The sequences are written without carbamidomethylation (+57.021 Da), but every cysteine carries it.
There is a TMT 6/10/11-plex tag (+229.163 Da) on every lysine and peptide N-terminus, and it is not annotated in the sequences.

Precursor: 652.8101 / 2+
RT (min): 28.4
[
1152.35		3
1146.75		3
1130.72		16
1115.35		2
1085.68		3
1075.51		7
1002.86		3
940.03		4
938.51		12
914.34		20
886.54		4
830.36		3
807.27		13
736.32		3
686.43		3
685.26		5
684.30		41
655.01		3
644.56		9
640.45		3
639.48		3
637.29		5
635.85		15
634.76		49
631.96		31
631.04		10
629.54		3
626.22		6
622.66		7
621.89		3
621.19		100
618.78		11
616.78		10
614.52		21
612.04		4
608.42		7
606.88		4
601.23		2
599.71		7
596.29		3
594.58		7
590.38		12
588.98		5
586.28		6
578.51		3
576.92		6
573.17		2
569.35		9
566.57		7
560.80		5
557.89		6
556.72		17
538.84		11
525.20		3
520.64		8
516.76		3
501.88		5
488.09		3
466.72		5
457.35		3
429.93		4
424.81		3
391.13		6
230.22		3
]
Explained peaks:
391.13,y3 +SER
621.19,y5 +TE
736.32,y6 +D
807.27,y7 +A
938.51,y8 +M
569.35,b3 +HMA
684.30,b4 +D
914.34,b6 +TE
1130.72,b8 +SE
685.26,b4 iso1
Likeliest peptide: HMADTESER, 99%
Modifications: only the fixed ones | Error: +2.1 ppm | Bond coverage: 6 of 8 | Taxon: Paratrimastix pyriformis | Order taken from the database: T5-E6, S7-E8

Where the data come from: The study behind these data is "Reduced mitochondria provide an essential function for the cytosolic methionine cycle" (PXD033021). Taxonomy: Paratrimastix pyriformis. Experimental condition: material: cells; tmt channels: differential centrifugation subcellular fractions (LOPIT). Digestion of the proteins employed trypsin. Measured on Orbitrap Fusion (CID). MS2 resolution: low (0.5 m/z tolerance).